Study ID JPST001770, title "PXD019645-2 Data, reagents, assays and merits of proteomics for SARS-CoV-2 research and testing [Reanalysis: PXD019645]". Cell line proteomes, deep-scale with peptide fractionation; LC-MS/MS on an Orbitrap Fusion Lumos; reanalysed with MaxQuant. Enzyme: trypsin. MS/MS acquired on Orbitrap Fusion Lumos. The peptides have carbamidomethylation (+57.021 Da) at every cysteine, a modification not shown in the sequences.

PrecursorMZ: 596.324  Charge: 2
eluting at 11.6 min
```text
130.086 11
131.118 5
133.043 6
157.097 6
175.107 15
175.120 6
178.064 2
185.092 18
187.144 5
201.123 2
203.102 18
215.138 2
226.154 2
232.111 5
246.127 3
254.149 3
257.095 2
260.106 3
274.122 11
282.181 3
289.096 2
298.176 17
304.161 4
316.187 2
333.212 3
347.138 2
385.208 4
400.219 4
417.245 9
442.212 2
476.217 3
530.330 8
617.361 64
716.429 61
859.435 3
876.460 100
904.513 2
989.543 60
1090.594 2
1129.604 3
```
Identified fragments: y7 at 876.46 | y5 at 617.36 | y6 at 716.43 | y8 at 989.54 | b2 at 203.10 | b2-H2O at 185.09 | b3-H2O at 298.18 | a2 at 175.11 | int(LC) at 274.12 | y3 at 417.25 | y4 at 530.33 | imm(C(cam)) at 133.04 | y1 at 175.12 | int(TL-CO) at 187.14 | int(CV-CO) at 232.11 | y2 at 304.16 | y3-NH3 at 400.22 | y7-NH3 at 859.44 | int(LC-CO) at 246.13 | int(CV) at 260.11 | b4 at 476.22 | int(TL) at 215.14 | b3 at 316.19 | y9 at 1090.59 | int(SI) at 201.12 | int(CVS) at 347.14
Likeliest peptide: TTLCVSILER
Confidence in the match: almost certain, 99%
Elemental formula: C50H90N14O17S
Monoisotopic mass: 1190.6329 Da
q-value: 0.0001
Order not shown by the fragments: none